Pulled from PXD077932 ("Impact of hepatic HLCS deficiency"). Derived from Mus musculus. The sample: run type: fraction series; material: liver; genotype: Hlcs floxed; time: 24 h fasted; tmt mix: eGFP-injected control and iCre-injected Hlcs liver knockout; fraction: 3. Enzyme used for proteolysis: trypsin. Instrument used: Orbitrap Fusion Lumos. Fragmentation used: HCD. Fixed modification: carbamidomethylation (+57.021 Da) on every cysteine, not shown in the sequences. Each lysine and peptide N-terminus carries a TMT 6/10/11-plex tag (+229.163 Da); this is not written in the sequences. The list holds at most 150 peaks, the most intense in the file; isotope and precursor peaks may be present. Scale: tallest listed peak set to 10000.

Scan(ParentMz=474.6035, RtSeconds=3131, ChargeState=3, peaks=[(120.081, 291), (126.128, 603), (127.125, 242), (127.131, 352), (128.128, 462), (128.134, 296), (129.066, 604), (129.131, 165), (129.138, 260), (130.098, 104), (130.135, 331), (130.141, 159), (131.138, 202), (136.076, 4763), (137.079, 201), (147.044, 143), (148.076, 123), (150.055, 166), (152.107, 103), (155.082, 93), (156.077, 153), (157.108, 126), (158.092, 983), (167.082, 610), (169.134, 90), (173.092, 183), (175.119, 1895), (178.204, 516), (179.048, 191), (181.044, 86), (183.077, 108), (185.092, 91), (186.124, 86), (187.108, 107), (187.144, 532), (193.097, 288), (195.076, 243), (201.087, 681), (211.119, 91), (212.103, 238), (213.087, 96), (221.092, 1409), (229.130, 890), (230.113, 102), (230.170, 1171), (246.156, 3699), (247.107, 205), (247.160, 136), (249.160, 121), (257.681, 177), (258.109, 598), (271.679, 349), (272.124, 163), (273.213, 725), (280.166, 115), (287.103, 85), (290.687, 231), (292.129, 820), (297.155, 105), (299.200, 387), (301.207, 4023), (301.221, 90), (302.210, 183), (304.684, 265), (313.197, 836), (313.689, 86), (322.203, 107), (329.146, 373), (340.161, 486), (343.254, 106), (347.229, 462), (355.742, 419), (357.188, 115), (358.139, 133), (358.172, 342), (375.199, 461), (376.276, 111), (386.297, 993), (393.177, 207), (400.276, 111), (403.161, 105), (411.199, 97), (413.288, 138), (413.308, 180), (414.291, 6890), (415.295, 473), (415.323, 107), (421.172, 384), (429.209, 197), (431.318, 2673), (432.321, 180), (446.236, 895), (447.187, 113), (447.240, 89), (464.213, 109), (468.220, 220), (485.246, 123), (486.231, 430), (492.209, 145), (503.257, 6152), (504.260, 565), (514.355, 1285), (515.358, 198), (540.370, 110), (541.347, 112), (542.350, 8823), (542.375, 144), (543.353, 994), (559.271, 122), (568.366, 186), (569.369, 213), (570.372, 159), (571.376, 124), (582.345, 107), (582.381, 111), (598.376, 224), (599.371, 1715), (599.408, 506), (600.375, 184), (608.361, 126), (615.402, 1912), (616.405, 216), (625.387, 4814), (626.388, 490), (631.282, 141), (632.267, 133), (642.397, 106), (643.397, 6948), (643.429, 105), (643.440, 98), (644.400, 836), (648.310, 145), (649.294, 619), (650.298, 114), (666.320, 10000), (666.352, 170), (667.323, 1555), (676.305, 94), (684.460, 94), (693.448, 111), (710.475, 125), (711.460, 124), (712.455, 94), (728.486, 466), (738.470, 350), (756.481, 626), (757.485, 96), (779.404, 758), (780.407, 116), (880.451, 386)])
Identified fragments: 175.119 (y1 +R); 246.156 (y2 +A); 375.199 (y3 +E); 446.236 (y4 +A); 503.257 (y5 +G); 666.320 (y6 +Y); 779.404 (y7 +I); 880.451 (y8 +T); 301.207 (b1 +A); 414.291 (b2 +L); 542.350 (b3 +Q); 643.397 (b4 +T); 756.481 (b5 +I); 157.108 (y1-H2O); 158.092 (y1-NH3); 229.130 (y2-NH3); 357.188 (y3-H2O); 358.172 (y3-NH3); 429.209 (y4-NH3); 485.246 (y5-H2O); 486.231 (y5-NH3); 648.310 (y6-H2O); 649.294 (y6-NH3); 625.387 (b4-H2O); 738.470 (b5-H2O); 273.213 (a1); 386.297 (a2); 514.355 (a3); 615.402 (a4); 728.486 (a5); 129.066 (int. GA); 173.092 (int. AE-CO); 183.077 (int. AE-H2O); 193.097 (int. YG-CO); 201.087 (int. AE); 212.103 (int. QT-H2O); 221.092 (int. YG); 230.113 (int. QT); 258.109 (int. GAE); 272.124 (int. AEA); 292.129 (int. YGA); 329.146 (int. GAEA); 421.172 (int. YGAE); 136.076 (immonium Y); 230.170 (cleaved tag); 126.128 (tag reporter); 127.125 (tag reporter); 127.131 (tag reporter); 128.128 (tag reporter); 128.134 (tag reporter); 129.131 (tag reporter); 129.138 (tag reporter); 130.135 (tag reporter); 130.141 (tag reporter); 131.138 (tag reporter); 137.079 (immonium Y iso1); 247.160 (y2 iso1); 302.210 (b1 iso1); 415.295 (b2 iso1); 447.240 (y4 iso1); 504.260 (y5 iso1); 515.358 (a3 iso1); 543.353 (b3 iso1); 616.405 (a4 iso1); 626.388 (b4-H2O iso1); 644.400 (b4 iso1); 650.298 (y6-NH3 iso1); 667.323 (y6 iso1); 757.485 (b5 iso1); 780.407 (y7 iso1)
Potential peptides:
#1 ALQTIYGAEAR | near certain, 99%
Mods: only the fixed ones
Calculated monoisotopic mass: 1420.7877 Da
Precursor mass error: +0.7 ppm
Backbone bonds with an ion: 10 of 10
Cleavage: one end was not made by the enzyme